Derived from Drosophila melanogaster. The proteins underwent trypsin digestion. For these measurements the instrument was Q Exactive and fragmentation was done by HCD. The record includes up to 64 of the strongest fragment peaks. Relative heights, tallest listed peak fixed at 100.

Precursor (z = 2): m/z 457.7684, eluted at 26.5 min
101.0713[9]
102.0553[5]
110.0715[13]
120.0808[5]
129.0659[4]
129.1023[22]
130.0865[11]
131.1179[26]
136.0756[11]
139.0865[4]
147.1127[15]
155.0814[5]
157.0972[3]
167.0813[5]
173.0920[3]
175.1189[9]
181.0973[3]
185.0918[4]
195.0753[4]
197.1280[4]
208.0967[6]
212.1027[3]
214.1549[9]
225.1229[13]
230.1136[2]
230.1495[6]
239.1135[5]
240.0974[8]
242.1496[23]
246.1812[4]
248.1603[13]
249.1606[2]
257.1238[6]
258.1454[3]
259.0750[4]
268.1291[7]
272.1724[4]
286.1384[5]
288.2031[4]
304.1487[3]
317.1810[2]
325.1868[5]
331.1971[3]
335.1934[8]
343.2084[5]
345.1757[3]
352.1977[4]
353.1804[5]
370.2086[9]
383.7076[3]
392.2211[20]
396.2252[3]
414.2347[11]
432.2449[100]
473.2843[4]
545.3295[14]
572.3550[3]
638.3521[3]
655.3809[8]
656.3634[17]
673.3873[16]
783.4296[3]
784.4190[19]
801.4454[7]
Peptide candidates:
  IQQIPSTK | 0.99
Calculated mass: 913.5233 Da
Mass error: -1.1 ppm
Cleavages seen: 7 of 7
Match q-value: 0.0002
Order not fixed by the main ion series: none
Fragment ions:
y4: 432.2449
b2: 242.1496
y1-18: 129.1023
y7-18^2: 392.2211
y7-17: 784.4190
y6-17: 656.3634
y6: 673.3873
y1: 147.1127
y5: 545.3295
y2: 248.1603
b2-17: 225.1229
y4-18: 414.2347
y1-17: 130.0865
imm. Q: 101.0713
b3: 370.2086
a2: 214.1549
y3: 335.1934
y6-18: 655.3809
internal PST-18: 268.1291
y7: 801.4454
y2-18: 230.1495
internal QQ: 257.1238
internal PST: 286.1384
internal PS-18: 167.0813
b3-17: 353.1804
b3-18: 352.1977
internal PS: 185.0918
internal PS-28: 157.0972
y7-18: 783.4296
y3-18: 317.1810